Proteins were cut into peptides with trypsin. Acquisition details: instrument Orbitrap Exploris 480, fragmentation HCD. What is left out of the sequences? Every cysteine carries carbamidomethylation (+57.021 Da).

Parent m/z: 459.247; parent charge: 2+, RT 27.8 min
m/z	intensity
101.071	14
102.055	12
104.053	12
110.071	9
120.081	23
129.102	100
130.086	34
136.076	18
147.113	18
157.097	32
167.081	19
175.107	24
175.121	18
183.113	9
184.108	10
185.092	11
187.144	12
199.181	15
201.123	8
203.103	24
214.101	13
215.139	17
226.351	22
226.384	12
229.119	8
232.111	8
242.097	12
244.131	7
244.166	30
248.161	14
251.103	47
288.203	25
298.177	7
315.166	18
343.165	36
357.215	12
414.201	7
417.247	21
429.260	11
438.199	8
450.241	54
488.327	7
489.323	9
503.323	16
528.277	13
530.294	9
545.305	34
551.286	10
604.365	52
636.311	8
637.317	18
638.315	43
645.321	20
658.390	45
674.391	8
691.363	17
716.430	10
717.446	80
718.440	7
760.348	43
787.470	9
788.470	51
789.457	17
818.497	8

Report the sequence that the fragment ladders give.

Precursor neutral mass is 916.479 Da (m/z 459.247, charge state 2+).

y-ion series, C-terminus onward, starting at 19.018 (water plus a proton):
y1 175.121: +156.103 = R
y2 288.203: +113.082 = L/I
y3 417.247: +129.044 = E
y4 545.305: +128.058 = Q
y5 658.390: +113.085 = L/I
Last y ion to whole peptide (MH+): 259.10 = a gap that could be C(+57.02) + V, or M + Q

Sequence with mass gaps: [259.10]LQELR. Leu and Ile weigh the same, so both are written L.

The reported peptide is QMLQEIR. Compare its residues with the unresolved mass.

259.10 = QM (calculated 259.099)
Peptide mass: 916.480 Da (calculated).

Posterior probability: 0.98
Explained peaks:
m/z 101.071: a1+
m/z 102.055: imm E
m/z 104.053: imm M
m/z 175.121: y1+
m/z 232.111: a2+
m/z 242.097: b2-H2O+
m/z 288.203: y2+
m/z 417.247: y3+
m/z 450.241: precursor-H2O++
m/z 528.277: y4-NH3+
m/z 545.305: y4+
m/z 658.390: y5+